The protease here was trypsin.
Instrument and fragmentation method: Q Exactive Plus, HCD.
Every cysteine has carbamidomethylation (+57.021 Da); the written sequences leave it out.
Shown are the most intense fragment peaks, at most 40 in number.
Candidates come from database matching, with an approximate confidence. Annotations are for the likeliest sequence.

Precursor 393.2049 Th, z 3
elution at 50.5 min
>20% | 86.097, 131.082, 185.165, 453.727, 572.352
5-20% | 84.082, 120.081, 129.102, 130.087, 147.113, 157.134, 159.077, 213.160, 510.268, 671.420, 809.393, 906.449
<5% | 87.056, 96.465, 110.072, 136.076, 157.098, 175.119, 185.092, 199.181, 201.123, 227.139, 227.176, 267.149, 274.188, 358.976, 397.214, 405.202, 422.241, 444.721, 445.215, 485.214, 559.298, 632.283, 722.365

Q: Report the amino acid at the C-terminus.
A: Lysine, symbol K.

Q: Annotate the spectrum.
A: 147.11: y1 +K, 422.24: y3 +FQ, 559.30: y4 +H, 722.37: y5 +Y, 809.39: y6 +S, 405.20: y6^2, 906.45: y7 +P, 453.73: y7^2, 510.27: y8^2 +I, 159.08: b2 +SA, 129.10: y1-H2O, 130.09: y1-NH3, 444.72: y7-H2O^2, 445.22: y7-NH3^2, 131.08: a2, 157.10: int(PS-CO), 185.09: int(PS), 485.21: int(PSYH), 632.28: int(PSYHF), 84.08: imm K-NH3, 86.10: imm L/I, 110.07: imm H, 120.08: imm F, 136.08: imm Y

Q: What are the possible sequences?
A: SAIPSYHFQK (high, 99%)

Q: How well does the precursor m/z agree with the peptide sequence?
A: theoretical_mz=393.2049; error=+0.1 ppm.

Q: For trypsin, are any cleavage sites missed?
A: There are none.

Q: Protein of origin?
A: Prx-14 (WBGene00281276, A0A2A6BH55, Pristionchus pacificus), residues 36 to 45.

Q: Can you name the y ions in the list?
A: y1, y3, y4, y5, y6, y7 and y8.